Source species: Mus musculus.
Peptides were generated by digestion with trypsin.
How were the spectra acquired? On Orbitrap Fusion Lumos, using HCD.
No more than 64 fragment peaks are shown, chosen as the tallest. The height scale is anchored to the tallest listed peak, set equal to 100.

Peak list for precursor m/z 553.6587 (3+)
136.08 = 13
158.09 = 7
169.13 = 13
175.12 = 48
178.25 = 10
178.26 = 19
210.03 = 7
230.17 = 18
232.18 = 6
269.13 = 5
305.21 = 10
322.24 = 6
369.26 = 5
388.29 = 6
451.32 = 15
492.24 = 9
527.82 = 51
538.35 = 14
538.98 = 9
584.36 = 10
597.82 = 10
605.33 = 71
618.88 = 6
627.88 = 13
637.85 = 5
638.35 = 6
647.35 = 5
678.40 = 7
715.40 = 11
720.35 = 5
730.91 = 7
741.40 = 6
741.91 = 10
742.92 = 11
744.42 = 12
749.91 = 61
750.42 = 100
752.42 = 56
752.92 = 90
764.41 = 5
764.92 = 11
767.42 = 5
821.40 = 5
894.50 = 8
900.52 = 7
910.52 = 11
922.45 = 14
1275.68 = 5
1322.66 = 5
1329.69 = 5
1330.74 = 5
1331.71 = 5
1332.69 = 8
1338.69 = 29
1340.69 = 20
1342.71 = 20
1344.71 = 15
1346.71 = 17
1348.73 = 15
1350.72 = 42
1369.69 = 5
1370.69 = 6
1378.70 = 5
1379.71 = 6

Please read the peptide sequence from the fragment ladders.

From precursor m/z 553.6587 and charge 3+, the neutral mass comes to 1657.954 Da.

y series, read from the C-terminus, starting from water plus a proton (19.018):
y1 175.12: +156.10 = R
y(n) 492.24: +317.12 = possibly M + W
y(n) 605.33: +113.09 = L/I
y(n) 720.35: +115.02 = D
y(n) 821.40: +101.05 = T
y(n) 922.45: +101.05 = T
Whole peptide (MH+) minus the last y ion: 736.51 = K(+304.21) with the terminal +304.21

Partial sequence: [TMTpro]-K[TMTpro]TTDL[317.12]R. Each L may be isoleucine.

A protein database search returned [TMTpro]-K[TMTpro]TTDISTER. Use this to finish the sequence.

STE accounts for the 317.12 gap (calc. 317.122).
Total: 1657.950 Da calculated, 1657.954 Da from the precursor.

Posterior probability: 99%
Assigned peaks: {"y(1)-NH3": 158.09, "y(1)": 175.12, "tag ion": 305.21, "b(1)++": 369.26, "y(4)": 492.24, "b(4)++": 527.82, "b(5)++": 584.36, "y(5)": 605.33, "b(6)-H2O++": 618.88, "b(6)++": 627.88, "b(7)++": 678.40, "y(6)": 720.35, "b(8)++": 742.92, "y(7)": 821.40, "y(8)": 922.45}